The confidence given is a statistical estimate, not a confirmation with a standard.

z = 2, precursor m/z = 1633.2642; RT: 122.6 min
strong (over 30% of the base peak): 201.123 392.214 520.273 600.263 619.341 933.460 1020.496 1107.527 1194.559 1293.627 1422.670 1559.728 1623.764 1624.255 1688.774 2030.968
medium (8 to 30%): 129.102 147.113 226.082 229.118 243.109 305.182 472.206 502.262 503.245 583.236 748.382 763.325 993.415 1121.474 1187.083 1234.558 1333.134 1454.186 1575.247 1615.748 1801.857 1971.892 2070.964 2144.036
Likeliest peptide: DIENQYETQITQIEHEVSSSGQEVQSSAK via the M+1 peak [0.90]
Elemental formula: C135H214N38O56
Bond coverage: 25 of 28
From protein: Keratin, type I cytoskeletal 9 (KRT9, P35527)
Protein positions: 340-368
Observed mass: 3264.514 Da (M+1 peak)
Order not fixed by the main ion series: T11-Q12, G21-Q22, S27-A28
Annotation: 129.10 [y1-H2O], 147.11 [y1], 201.12 [a2], 229.12 [b2], 243.11 [NQ internal], 305.18 [y3], 392.21 [y4], 472.21 [b4], 502.26 [y5-H2O], 503.25 [y5-NH3], 520.27 [y5], 583.24 [b5-NH3], 600.26 [b5], 619.34 [y6], 748.38 [y7], 763.33 [b6], 933.46 [y9], 993.42 [b8], 1020.50 [y10], 1107.53 [y11], 1121.47 [b9], 1187.08 [y22++], 1194.56 [y12], 1234.56 [b10], 1293.63 [y13], 1333.13 [y24++], 1422.67 [y14], 1454.19 [y26++], 1559.73 [y15], 1575.25 [y28++], 1623.76 [precursor-H2O++], 1624.26 [precursor-NH3++], 1688.77 [y16], 1801.86 [y17], 1971.89 [b16], 2030.97 [y19], 2070.96 [b17], 2144.04 [y20]

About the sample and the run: The sample was sourced from Homo sapiens. Sample conditions: strain: SH-SY5Y; material: cells; genotype: tetracycline-inducible TrkA expression, induced; treatment: NGF, unstimulated control (SILAC mix); method: Q Exactive, triple SILAC labelling; extract: whole proteome, fractionated; silac time points: 0, 24, 48 h; fraction: F5. The digesting enzyme was trypsin. MS2 fragmentation method: HCD.